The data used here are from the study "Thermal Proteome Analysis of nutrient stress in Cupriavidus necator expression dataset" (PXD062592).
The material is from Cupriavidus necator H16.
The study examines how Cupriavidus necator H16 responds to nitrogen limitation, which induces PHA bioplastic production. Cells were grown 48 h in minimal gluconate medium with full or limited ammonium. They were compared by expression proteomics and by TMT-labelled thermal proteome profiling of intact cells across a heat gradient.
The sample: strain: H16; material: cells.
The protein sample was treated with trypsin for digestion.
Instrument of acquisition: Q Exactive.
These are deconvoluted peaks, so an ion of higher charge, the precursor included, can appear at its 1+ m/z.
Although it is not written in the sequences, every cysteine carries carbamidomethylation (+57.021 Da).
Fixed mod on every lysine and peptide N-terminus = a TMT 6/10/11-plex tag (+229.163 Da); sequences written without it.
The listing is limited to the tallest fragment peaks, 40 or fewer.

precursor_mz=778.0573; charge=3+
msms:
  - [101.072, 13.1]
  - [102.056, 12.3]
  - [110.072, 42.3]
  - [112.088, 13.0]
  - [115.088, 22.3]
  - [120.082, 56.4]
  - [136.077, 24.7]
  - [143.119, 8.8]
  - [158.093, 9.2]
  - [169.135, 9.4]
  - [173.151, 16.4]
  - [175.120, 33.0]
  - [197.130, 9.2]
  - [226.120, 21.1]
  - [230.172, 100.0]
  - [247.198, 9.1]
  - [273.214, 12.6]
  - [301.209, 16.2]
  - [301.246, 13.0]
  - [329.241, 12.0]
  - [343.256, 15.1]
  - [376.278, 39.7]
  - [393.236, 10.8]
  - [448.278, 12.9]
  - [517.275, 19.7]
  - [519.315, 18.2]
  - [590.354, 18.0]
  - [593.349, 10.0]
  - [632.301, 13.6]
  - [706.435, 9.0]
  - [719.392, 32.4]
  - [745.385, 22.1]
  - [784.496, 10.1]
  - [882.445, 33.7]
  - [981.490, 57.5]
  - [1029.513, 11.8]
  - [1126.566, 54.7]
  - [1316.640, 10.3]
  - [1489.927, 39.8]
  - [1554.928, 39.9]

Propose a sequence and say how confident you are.
AFAAEFDPQPFHLDEAAAR
How sure: very high

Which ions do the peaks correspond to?
175.120 is y1, 517.275 is y5, 632.301 is y6, 745.385 is y7, 882.445 is y8, 1029.513 is y9, 1126.566 is y10, 301.209 is b1, 448.278 is b2, 519.315 is b3, 590.354 is b4, 719.392 is b5, 981.490 is b7, 158.093 is y1-NH3, 273.214 is a1, 226.120 is int. PQ, 101.072 is Q immonium, 102.056 is E immonium, 110.072 is H immonium, 112.088 is R-NH3 immonium, 120.082 is F immonium, 230.172 is intact tag

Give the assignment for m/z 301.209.
Ion: b1. m/z: 301.209. Corresponds to the first residue (A), charge 1+.